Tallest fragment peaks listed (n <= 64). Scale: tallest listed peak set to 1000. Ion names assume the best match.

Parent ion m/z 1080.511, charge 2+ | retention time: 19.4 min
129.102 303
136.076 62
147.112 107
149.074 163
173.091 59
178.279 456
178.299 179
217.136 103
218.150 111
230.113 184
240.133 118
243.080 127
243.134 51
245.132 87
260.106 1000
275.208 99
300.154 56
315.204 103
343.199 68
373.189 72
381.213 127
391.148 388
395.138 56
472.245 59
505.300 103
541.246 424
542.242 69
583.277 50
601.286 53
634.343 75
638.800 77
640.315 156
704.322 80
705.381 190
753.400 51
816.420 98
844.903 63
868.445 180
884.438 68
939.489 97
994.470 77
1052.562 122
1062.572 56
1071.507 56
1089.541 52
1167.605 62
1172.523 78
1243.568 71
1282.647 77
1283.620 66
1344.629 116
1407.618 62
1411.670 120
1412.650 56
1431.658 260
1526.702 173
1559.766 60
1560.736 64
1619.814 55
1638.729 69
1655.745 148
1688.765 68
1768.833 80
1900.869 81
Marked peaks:
  147.11 y1 +K
  218.15 y2 +A
  381.21 y3 +Y
  541.25 y4 +C[+57.0215]
  640.32 y5 +V
  753.40 y6 +L
  884.44 y7 +M
  1172.52 y9 +C[+57.0215]Q
  1243.57 y10 +A
  1344.63 y11 +T
  1431.66 y12 +S
  1559.77 y13 +K
  1688.77 y14 +E
  844.90 y14^2
  994.47 y17^2 +GLE
  173.09 b2 +TA
  230.11 b3 +G
  343.20 b4 +L
  472.25 b5 +E
  601.29 b6 +E
  816.42 b8 +KS
  638.80 b12^2
  1407.62 b13 +M
  704.32 b13^2
  129.10 y1-H2O
  583.28 b6-H2O
  315.20 a4
  1071.51 prec-H2O^2
  300.15 GLE internal
  373.19 QML internal
  395.14 C[+57.0215]YA internal
  136.08 immonium Y
Peptide matches:
#1 TAGLEEKSTAC[+57.0215]QMLVC[+57.0215]YAK 99%
Modifications: carbamidomethylation on C11 and carbamidomethylation on C16
Chemical formula: C90H150N24O31S3
Share of listed intensity explained: 41%
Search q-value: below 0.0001
Organism: Mus musculus
Observed mass: 2159.007 Da
Likely interfering peptide: MQMLEDEDDLAYAETEKK, charge 2, m/z 1079.98; its peaks: b2 260.11, y2 275.21, b3 391.15, y4 505.30, y5 634.34, y6 705.38, y7 868.45, y9 1052.56, y12 1411.67, y14 1655.75

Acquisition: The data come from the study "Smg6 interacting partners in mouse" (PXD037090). Species of origin: Mus musculus. Enzyme used for proteolysis: trypsin. Spectra were recorded on LTQ Orbitrap Elite using HCD fragmentation.